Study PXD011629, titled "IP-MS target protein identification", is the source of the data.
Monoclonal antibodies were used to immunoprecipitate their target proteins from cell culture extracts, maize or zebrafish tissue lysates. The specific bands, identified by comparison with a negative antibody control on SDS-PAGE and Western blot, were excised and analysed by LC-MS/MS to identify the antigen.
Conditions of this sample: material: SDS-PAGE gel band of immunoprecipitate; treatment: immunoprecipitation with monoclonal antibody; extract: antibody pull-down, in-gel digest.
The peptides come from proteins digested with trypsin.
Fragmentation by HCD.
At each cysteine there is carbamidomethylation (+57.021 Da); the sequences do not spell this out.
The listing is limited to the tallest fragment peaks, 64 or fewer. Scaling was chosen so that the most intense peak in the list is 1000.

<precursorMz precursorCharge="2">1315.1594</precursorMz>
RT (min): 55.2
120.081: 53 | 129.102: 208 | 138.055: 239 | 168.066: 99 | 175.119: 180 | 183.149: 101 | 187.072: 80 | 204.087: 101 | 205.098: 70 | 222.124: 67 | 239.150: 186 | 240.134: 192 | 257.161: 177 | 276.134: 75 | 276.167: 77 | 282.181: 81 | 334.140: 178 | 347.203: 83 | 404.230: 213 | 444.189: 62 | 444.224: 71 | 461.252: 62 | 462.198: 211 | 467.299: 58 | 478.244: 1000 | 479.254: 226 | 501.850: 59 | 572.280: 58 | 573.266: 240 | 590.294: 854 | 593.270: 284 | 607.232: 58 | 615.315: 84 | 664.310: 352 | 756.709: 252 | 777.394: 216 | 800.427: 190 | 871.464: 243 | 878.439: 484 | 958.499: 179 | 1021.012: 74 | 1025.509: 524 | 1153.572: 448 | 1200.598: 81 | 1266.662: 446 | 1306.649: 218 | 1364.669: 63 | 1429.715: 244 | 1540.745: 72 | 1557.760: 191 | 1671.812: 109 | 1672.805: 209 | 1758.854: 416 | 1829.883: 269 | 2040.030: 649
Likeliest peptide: KQFGEPLASNQYLQFTLADMATR
Certainty: high
Molecular formula: C117H181N31O36S
Intensity explained: 85%
Cleavages seen: 20 of 22
Protein: Isobutyryl-CoA dehydrogenase, mitochondrial (ACAD8, Q9UKU7)
Species: Homo sapiens
Residues the ladder does not order: K1-Q2, P6-L7
Peak annotations: 120.081 -> F immonium; 175.119 -> y1; 187.072 -> internal GE; 205.098 -> internal FG; 239.150 -> b2-18; 240.134 -> b2-17; 257.161 -> b2; 276.134 -> internal QF; 276.167 -> y2; 282.181 -> internal PLA; 334.140 -> internal FGE; 347.203 -> y3; 404.230 -> b3; 444.224 -> b4-17; 461.252 -> b4; 462.198 -> internal QFGE; 478.244 -> y4; 572.280 -> b5-18; 573.266 -> b5-17; 590.294 -> b5; 593.270 -> y5; 664.310 -> y6; 777.394 -> y7; 800.427 -> b7; 871.464 -> b8; 878.439 -> y8; 958.499 -> b9; 1025.509 -> y9; 1153.572 -> y10; 1200.598 -> b11; 1266.662 -> y11; 1306.649 -> precursor-17^2; 1429.715 -> y12; 1540.745 -> y13-17; 1557.760 -> y13; 1671.812 -> y14; 1672.805 -> y14 isotope; 1758.854 -> y15; 1829.883 -> y16; 2040.030 -> y18